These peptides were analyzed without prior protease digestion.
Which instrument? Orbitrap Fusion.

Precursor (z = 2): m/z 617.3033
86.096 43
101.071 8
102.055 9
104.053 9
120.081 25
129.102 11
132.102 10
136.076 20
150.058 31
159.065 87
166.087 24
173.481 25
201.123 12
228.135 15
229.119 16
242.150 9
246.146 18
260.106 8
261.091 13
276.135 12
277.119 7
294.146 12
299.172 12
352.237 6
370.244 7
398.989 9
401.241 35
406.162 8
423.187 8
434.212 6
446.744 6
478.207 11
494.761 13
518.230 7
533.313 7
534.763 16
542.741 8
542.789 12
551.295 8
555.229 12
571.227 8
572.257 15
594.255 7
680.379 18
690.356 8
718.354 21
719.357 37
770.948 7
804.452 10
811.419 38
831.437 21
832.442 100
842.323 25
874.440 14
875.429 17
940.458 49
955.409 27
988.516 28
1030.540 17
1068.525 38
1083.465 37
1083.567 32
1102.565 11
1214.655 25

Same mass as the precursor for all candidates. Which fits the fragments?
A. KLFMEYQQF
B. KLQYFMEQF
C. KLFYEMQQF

B fits best. Matched b and y ions per candidate: 5 for A, 10 for B and 5 for C.

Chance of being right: 99%
Assignments: [(86.096, "immonium L/I"), (101.071, "immonium Q"), (102.055, "immonium E"), (104.053, "immonium M"), (120.081, "immonium F"), (136.076, "immonium Y"), (166.087, "y_1"), (276.135, "y_2-H2O"), (277.119, "y_2-NH3"), (294.146, "y_2"), (352.237, "b_3-H2O"), (370.244, "b_3"), (406.162, "y_3-NH3"), (423.187, "y_3"), (533.313, "b_4"), (534.763, "b_8++"), (571.227, "internal-YFME"), (680.379, "b_5"), (811.419, "b_6"), (940.458, "b_7"), (1068.525, "b_8")]